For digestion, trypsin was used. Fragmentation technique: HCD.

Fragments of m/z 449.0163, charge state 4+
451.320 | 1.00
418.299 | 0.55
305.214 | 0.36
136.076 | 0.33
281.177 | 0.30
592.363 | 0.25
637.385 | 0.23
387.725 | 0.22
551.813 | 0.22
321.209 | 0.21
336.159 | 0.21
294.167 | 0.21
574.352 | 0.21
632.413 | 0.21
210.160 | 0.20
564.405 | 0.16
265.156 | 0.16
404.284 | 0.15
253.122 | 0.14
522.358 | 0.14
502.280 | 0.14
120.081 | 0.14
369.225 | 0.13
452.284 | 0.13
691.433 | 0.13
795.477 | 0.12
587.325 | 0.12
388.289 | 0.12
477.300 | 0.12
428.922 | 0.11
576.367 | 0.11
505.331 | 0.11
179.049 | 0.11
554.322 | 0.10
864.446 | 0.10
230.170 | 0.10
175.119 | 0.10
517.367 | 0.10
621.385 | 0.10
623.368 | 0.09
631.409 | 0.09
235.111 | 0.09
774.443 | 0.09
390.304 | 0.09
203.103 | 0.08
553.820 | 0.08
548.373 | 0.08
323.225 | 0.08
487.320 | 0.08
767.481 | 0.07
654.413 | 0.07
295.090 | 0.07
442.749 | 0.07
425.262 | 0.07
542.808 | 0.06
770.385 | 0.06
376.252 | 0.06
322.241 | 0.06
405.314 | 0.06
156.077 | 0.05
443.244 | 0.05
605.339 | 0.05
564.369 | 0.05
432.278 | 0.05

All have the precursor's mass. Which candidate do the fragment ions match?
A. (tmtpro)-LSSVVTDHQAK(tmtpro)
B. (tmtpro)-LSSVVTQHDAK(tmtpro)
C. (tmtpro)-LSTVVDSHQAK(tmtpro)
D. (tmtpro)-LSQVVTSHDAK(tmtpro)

B

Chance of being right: 0.99
Peak labels:
305.214: whole tag
387.725: y(4)++
390.304: a(1)
418.299: b(1)
442.749: y(5)-H2O++
443.244: y(5)-NH3++
451.320: y(1)
487.320: b(2)-H2O
502.280: y(6)++
505.331: b(2)
522.358: y(2)
542.808: y(7)-H2O++
551.813: y(7)++
564.369: a(3)
574.352: b(3)-H2O
592.363: b(3)
637.385: y(3)
691.433: b(4)
774.443: y(4)